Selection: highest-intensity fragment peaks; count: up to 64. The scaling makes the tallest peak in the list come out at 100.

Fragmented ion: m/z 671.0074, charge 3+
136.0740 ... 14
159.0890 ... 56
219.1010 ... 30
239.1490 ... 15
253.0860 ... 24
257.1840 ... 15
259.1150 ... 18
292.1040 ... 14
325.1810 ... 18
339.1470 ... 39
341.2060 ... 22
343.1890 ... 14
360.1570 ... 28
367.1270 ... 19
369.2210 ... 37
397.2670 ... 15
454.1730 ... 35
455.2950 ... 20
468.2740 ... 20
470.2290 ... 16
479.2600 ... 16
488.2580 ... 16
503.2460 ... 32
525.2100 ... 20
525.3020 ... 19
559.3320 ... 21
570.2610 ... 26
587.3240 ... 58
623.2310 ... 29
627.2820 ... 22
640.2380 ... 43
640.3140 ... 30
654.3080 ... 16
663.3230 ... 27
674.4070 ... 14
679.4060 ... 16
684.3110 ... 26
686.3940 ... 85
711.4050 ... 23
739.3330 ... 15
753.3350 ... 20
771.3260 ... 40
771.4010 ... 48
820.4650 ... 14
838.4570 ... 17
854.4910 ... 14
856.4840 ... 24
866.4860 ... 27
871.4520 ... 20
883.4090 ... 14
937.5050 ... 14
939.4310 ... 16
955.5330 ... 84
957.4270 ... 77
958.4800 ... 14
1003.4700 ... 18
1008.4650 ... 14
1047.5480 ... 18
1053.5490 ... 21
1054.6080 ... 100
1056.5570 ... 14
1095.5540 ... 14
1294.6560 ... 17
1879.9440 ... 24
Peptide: VKDMLVPTAVWSGGHDWL 99%
Modifications: none; Error: -1.5 ppm; Intensity explained: 53%; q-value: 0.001; Taxon: Homo sapiens; Precursor neutral mass: 2010.000 Da; Residues whose order the peaks leave open: V1-D3, M4-L5, P7-A9, H15-W17
Ion assignments:
570.2610  y4
627.2820  y5
684.3110  y6
771.3260  y7
957.4270  y8
663.3230  y12(2+)
343.1890  b3
587.3240  b5
686.3940  b6
955.5330  b9
1054.6080  b10
1879.9440  b17
753.3350  y7-H2O
939.4310  y8-H2O
654.3080  y12-H2O(2+)
883.4090  y16-H2O(2+)
325.1810  b3-H2O
866.4860  b8-H2O
937.5050  b9-H2O
559.3320  a5
339.1470  int(SGGH)
360.1570  int(DML)
369.2210  int(VPTA)
488.2580  int(KDML)
159.0890  imm W

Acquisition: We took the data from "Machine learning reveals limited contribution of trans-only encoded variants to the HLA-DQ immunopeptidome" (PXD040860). The sample was obtained from Homo sapiens. Sample details: run type: fraction series; strain: IHW09013; material: HLA-homozygous B lymphoblastoid cells; medium: RPMI with 15% fetal bovine serum and sodium pyruvate; extract: HLA-DQ-bound peptides (SPVL3 antibody affinity eluate); fraction: RP-HPLC fraction 26. The experiment did not involve protease digestion of the sample. Data acquired on TripleTOF 5600.